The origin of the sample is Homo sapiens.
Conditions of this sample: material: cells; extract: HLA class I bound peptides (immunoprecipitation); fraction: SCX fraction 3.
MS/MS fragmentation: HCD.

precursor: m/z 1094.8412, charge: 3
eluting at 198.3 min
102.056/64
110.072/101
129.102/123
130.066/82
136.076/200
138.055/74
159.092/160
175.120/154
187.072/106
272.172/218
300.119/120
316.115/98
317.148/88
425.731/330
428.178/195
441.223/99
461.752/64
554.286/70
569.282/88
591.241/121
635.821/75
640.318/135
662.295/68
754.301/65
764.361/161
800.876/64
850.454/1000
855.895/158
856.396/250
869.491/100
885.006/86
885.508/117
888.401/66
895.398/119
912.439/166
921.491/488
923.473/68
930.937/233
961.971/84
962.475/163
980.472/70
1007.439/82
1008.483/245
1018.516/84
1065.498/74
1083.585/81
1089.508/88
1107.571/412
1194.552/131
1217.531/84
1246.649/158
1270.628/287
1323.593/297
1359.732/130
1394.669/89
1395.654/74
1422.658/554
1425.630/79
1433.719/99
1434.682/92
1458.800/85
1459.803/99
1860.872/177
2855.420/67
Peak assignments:
| m/z | ion |
|---|---|
| 175.120 | y1 +R |
| 441.223 | y3 +HE |
| 569.282 | y4 +Q |
| 640.318 | y5 +A |
| 850.454 | y7 +PL |
| 425.731 | y7++ |
| 921.491 | y8 +A |
| 1107.571 | y9 +W |
| 554.286 | y9++ |
| 1270.628 | y10 +Y |
| 635.821 | y10++ |
| 1860.872 | y15 |
| 930.937 | y15++ |
| 980.472 | y16++ +V |
| 764.361 | b6 |
| 895.398 | b7 +M |
| 1008.483 | b8 +I |
| 1065.498 | b9 +G |
| 1194.552 | b10 +E |
| 1323.593 | b11 +E |
| 662.295 | b11++ |
| 1422.658 | b12 +V |
| 1394.669 | a12 |
| 187.072 | GE internal |
| 300.119 | PSD internal |
| 316.115 | GEE internal |
| 428.178 | PSDQ internal |
| 591.241 | PSDQY internal |
| 754.301 | PSDQYY internal |
| 102.056 | imm. E |
| 110.072 | imm. H |
| 136.076 | imm. Y |
| 159.092 | imm. W |
Top hit: LRSYEDMIGEEVPSDQYYWAPLAQHER 99%
Molecular formula: C146H212N38O47S
Precursor mass error: -2.1 ppm
Explained intensity: 67%
Protein match: Catenin delta-1 (CTNND1, O60716)
Taxon: Homo sapiens